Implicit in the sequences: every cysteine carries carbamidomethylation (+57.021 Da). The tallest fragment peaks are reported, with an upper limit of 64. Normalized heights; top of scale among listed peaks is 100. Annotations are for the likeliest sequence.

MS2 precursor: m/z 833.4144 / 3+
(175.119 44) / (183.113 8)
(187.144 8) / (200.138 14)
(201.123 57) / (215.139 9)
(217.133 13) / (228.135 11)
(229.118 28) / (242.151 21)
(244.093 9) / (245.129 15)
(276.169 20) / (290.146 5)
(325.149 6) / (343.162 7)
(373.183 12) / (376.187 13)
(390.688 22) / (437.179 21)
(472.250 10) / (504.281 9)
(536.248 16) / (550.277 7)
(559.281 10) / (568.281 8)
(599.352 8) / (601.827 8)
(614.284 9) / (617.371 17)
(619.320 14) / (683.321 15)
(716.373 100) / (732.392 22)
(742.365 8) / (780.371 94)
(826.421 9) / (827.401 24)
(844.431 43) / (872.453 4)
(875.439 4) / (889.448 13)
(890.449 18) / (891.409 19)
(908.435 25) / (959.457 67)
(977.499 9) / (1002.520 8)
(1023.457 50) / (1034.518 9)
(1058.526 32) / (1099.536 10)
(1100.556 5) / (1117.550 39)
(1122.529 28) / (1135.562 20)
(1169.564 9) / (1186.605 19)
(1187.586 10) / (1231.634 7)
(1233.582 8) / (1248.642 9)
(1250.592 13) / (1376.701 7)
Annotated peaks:
175.119: y1
290.146: y2
437.179: y3
536.248: y4
683.321: y5
780.371: y6
390.688: y6 2+
908.435: y7
1023.457: y8
1122.529: y9
1250.592: y10
229.118: b2
376.187: b3
504.281: b4
617.371: b5
732.392: b6
890.449: b8
977.499: b9
1034.518: b10
1135.562: b11
568.281: b11 2+
1248.642: b12
1376.701: b13
373.183: y3-CH4SO
472.250: y4-CH4SO
619.320: y5-CH4SO
716.373: y6-CH4SO
844.431: y7-CH4SO
891.409: y7-NH3
959.457: y8-CH4SO
1058.526: y9-CH4SO
599.352: b5-H2O
872.453: b8-H2O
1117.550: b11-H2O
559.281: b11-H2O 2+
1231.634: b12-NH3
201.123: a2
827.401: precursor-H2O 3+
187.144: TL-CO internal
200.138: QV-CO internal
215.139: TL internal
217.133: PF-CO internal
228.135: QV internal
242.151: LQ internal
244.093: DQ internal
245.129: PF internal
276.169: FK internal
343.162: QVD internal
First choice: DLFKLDTGSGTLQVDQPFVM[Oxidation]DR, probability 0.99
Modifications: oxidation on M20
Calculated monoisotopic mass: 2497.2159 Da
Precursor mass error: +2.2 ppm
Cleavages seen: 19 of 21
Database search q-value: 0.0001
From protein: SHSP domain-containing protein (DPMN_013538, A0A9D4S2L9)
Residues: 56-77
Protein's organism: Dreissena polymorpha
Residues the ladder does not order: D1-L2, T7-G8

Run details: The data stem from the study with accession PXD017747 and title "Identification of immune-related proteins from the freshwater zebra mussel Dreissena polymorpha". The biological material was derived from Dreissena polymorpha. Protease: trypsin. Instrument | Q Exactive HF.